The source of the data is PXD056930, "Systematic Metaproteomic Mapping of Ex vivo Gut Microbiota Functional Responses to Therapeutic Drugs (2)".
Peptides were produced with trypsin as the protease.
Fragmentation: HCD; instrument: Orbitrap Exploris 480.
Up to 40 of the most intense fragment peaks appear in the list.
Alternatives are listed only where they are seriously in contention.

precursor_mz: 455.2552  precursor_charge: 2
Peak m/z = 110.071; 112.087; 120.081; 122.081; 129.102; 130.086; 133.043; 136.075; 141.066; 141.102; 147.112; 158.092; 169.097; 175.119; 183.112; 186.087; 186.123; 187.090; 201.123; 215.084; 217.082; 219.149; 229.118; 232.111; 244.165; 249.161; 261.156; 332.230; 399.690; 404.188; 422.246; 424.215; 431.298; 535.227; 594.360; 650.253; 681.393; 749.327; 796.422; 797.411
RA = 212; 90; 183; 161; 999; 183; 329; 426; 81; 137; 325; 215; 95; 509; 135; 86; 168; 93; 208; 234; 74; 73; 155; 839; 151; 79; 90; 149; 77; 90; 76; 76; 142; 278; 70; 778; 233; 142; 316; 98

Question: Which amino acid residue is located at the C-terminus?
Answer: Lysine, written K.

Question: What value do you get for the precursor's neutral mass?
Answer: Using (m/z − 1.00728) × 2, the mass is 908.496 Da.

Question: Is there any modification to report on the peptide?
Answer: No, there is none to report.

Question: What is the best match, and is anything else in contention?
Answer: {"LDSYVGKK": "99%"}

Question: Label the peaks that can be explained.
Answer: 129.102 -> y1-H2O, 130.086 -> y1-NH3, 136.075 -> Imm-Y, 147.112 -> y1, 201.123 -> a2, 229.118 -> b2, 332.230 -> y3, 431.298 -> y4, 594.360 -> y5, 681.393 -> y6, 796.422 -> y7

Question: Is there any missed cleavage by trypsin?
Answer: The sequence shows 1: after K7.